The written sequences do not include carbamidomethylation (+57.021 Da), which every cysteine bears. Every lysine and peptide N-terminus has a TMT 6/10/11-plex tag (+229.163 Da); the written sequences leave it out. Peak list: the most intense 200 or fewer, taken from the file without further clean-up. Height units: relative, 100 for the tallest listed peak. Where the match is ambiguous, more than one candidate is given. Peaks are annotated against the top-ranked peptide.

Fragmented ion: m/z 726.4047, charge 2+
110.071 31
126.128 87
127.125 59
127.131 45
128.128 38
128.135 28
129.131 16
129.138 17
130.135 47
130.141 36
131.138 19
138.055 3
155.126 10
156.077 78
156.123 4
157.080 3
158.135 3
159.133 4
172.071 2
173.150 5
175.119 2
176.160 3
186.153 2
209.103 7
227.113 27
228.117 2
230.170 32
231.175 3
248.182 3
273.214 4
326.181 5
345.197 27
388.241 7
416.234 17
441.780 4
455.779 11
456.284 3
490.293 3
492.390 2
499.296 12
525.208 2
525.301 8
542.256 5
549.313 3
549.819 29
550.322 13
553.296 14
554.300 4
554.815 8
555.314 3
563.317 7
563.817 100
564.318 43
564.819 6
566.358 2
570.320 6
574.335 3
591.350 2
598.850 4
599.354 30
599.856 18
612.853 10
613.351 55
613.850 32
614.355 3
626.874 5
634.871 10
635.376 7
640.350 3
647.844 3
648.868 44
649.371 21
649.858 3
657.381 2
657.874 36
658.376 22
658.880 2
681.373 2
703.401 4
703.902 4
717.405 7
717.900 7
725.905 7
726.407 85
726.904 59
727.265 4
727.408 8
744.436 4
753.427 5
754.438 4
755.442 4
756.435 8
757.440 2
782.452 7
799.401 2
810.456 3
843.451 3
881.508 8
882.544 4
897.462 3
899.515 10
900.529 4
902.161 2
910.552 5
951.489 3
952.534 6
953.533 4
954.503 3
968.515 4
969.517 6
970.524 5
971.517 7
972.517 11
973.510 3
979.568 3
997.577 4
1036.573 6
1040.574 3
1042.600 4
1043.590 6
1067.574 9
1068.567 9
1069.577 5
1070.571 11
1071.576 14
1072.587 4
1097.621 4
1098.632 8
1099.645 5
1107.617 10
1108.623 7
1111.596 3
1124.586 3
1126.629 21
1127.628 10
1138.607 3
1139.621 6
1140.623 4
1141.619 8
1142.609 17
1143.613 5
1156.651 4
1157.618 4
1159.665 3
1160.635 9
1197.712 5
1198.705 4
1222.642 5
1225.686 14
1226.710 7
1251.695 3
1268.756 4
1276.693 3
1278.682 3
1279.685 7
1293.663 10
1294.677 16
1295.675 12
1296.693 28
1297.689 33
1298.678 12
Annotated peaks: immonium H 110.07, reporter 126.13, reporter 127.13, reporter 127.13, reporter 128.13, reporter 128.14, reporter 129.13, reporter 129.14, reporter 130.14, reporter 130.14, reporter 131.14, y1 156.08, y1 isotope 157.08, y2-H2O 209.10, y2 227.11, y2 isotope 228.12, whole tag 230.17, whole tag isotope 231.18, y3 326.18, b1 345.20, a2 388.24, b2 416.23, b4++ 455.78, b4++ isotope 456.28, b5-H2O++ 490.29, b5++ 499.30, a3 525.30, y5 542.26, b3 553.30, b3 isotope 554.30, b6-H2O++ 554.82, b6-H2O++ isotope 555.31, b6++ 563.82, b6++ isotope 564.32, b6++ 2nd isotope 564.82, int AHK 566.36, b7++ 613.35, b7++ isotope 613.85, b7++ 2nd isotope 614.36, b8-NH3++ 640.35, b8++ 648.87, b8++ isotope 649.37, p-H2O++ 717.41, p++ 726.41, p++ isotope 726.90, p++ 2nd isotope 727.41, y6-H2O 881.51, y6 899.52, b4 910.55, b5-H2O 979.57, b5 997.58, y7 1036.57, a6 1098.63, a6 isotope 1099.65, y8 1107.62, y8 isotope 1108.62, b6 1126.63, b6 isotope 1127.63, b7 1225.69
Shortlist:
1) DAHKSEVAH | 99%
Modified residues: only the fixed ones; Elemental formula: C57[13C]8H104N16[15N]2O19; Calculated monoisotopic mass: 1450.7934 Da; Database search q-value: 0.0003; Source protein: Albumin (ALB, P02768); Protein positions: 25-33; Organism: Homo sapiens; Termini: one end was not made by the enzyme; Order not fixed by the main ion series: none

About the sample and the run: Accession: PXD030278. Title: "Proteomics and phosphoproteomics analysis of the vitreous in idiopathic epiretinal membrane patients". The sample was taken from Homo sapiens. Sample conditions: material: vitreous humor. Enzymatic digestion was performed using trypsin. Instrument = Orbitrap Exploris 480; fragmentation = HCD.